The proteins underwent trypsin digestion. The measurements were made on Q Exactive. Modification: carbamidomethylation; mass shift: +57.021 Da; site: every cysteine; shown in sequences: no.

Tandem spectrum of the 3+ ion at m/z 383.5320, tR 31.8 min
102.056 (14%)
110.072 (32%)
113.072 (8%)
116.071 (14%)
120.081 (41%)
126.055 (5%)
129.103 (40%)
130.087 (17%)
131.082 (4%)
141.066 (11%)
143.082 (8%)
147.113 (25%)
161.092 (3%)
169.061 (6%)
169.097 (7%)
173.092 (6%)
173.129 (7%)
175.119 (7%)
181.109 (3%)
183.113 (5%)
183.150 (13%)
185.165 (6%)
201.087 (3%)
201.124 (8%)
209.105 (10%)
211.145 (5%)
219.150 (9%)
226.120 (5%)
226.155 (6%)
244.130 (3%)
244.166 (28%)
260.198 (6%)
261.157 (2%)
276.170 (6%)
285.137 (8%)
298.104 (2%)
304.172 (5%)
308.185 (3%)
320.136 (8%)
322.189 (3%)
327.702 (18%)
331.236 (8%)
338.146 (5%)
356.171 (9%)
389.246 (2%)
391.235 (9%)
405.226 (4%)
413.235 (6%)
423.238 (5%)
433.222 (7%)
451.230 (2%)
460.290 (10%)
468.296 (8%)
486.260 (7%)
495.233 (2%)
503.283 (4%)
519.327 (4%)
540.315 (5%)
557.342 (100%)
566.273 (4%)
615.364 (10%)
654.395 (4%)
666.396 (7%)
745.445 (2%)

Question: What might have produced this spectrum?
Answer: M(ox)SAEVFHALK
Confidence in the match: confident
Other possibilities: none close

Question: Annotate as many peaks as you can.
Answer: 147.113 -> y1, 260.198 -> y2, 331.236 -> y3, 468.296 -> y4, 615.364 -> y5, 308.185 -> y5^2+, 129.103 -> y1-H2O, 130.087 -> y1-NH3, 413.235 -> y7-H2O^2+, 322.189 -> int HAL, 356.171 -> int FHA, 102.056 -> immonium E, 110.072 -> immonium H, 120.081 -> immonium F